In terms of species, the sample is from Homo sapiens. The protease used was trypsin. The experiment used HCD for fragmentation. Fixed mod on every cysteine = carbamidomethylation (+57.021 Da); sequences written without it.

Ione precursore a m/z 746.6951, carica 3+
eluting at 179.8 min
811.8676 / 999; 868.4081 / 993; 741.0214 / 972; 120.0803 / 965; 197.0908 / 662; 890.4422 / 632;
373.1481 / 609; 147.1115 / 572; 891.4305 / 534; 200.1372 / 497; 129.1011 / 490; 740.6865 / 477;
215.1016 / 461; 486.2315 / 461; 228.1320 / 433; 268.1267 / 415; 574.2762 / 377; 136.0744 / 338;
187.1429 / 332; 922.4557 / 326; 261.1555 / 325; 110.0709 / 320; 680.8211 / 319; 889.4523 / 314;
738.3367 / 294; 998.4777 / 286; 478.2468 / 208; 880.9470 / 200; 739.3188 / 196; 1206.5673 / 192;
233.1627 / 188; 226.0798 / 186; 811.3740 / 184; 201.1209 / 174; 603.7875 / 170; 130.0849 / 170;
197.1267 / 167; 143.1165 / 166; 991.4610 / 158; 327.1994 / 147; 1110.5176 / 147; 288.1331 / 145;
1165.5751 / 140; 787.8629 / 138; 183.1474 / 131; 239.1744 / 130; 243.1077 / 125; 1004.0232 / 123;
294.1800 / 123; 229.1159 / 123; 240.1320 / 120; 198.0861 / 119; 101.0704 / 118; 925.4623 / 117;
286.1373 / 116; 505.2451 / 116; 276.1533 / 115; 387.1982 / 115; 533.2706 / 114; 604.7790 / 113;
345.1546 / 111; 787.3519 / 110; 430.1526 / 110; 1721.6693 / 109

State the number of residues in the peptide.
Residue count: 19.

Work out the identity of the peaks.
147.1115 is y1; 276.1533 is y2; 478.2468 is y4; 890.4422 is y8; 680.8211 is y12²⁺; 738.3367 is y13²⁺; 811.8676 is y14²⁺; 868.4081 is y15²⁺; 998.4777 is y17²⁺; 243.1077 is b2; 1110.5176 is b9; 129.1011 is y1-H2O; 130.0849 is y1-NH3; 288.1331 is y5-H2O²⁺; 505.2451 is y9-H2O²⁺; 226.0798 is b2-NH3; 373.1481 is b3-NH3; 486.2315 is b4-NH3; 991.4610 is b8-H2O; 101.0704 is a1; 740.6865 is precursor-H2O³⁺; 741.0214 is precursor-NH3³⁺; 197.1267 is internal-PV; 201.1209 is internal-VT; 233.1627 is internal-FL-CO; 261.1555 is internal-FL; 110.0709 is Imm-H; 120.0803 is Imm-F

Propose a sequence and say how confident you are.
- QNFLLFDMTTHPVTN[Deamidated]TTEK | near certain, 99%